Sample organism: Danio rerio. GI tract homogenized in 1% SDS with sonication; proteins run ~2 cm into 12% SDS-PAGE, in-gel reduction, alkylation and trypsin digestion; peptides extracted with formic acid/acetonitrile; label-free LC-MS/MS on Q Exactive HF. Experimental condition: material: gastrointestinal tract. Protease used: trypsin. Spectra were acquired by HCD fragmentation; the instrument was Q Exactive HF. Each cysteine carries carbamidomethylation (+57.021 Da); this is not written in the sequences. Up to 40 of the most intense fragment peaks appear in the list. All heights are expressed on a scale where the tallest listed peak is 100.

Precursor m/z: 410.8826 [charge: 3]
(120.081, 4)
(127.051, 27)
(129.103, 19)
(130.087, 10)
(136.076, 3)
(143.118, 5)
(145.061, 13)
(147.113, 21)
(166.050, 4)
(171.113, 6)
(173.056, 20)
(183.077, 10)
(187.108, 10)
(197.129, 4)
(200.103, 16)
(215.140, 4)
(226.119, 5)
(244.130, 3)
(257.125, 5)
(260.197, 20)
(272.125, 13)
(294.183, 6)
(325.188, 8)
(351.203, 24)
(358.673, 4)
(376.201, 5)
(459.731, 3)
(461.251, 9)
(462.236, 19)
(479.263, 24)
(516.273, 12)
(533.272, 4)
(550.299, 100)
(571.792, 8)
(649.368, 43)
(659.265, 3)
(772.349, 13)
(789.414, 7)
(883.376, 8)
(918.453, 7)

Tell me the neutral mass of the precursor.
The neutral mass is 1229.626 Da, from (m/z − 1.00728) × 3.

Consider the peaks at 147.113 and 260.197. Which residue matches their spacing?
Observed difference: 113.084. Matching residue: leucine or isoleucine (L/I). Residue mass: 113.084.

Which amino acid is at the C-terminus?
Lysine (K).

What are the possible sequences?
AQLEEERDLK - 0.99

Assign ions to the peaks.
147.11 y1, 260.20 y2, 129.10 y1-H2O, 200.10 b2, 516.27 y8++, 130.09 y1-NH3, 183.08 b2-NH3, 571.79 y9-NH3++, 789.41 y6, 918.45 y7, 459.73 y7++

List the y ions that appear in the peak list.
y1, y2, y6, y7 and y8.

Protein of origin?
Myosin-11 isoform X1 (myh11b, A0A8M6Z539), residues 793 to 802; number of other genes with the same peptide: 1.

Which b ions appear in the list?
b2.

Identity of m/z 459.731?
The ion at m/z 459.731 is y7++, corresponding to the last 7 residues (EEERDLK), charge 2+.